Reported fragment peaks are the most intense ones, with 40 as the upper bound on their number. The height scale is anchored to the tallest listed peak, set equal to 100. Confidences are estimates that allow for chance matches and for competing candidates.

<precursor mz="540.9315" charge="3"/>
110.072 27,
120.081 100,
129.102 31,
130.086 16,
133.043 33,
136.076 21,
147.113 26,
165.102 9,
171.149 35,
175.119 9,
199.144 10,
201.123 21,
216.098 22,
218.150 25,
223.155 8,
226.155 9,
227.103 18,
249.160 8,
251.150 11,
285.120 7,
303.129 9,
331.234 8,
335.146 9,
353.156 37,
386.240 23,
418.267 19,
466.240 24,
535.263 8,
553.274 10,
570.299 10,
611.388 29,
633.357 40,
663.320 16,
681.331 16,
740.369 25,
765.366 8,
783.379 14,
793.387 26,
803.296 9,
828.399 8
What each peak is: y1 +K = 147.113, y2 +A = 218.150, y3 +L = 331.234, y4 +S = 418.267, y6 +SQ = 633.357, y7 +C(cam) = 793.387, b2 +SQ = 216.098, b3 +H = 353.156, b4 +I = 466.240, b5 +S = 553.274, b6 +Q = 681.331, b7 +F = 828.399, y1-H2O = 129.102, y1-NH3 = 130.086, y2-NH3 = 201.123, b3-H2O = 335.146, b6-H2O = 663.320, int(HI-CO) = 223.155, int(HI) = 251.150, int(SQS-H2O) = 285.120, int(SQS) = 303.129, Imm-H = 110.072, Imm-F = 120.081, Imm-C(cam) = 133.043
Match: SQHISQFC(cam)SQSLAK, 99%
Explained intensity: 69% | Termini: one end was not made by the enzyme

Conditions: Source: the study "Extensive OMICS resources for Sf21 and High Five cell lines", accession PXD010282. The study's record names Spodoptera frugiperda and Trichoplusia ni. Sample conditions: strain: Sf21; material: cells; extract: tryptic peptides, high pH reversed-phase prefractionated; method: MaxQuant Andromeda peak list, HCD FTMS. Peptides were generated by digestion with trypsin. Processing: isotope clusters collapsed and converted to charge 1; other peaks left as measured.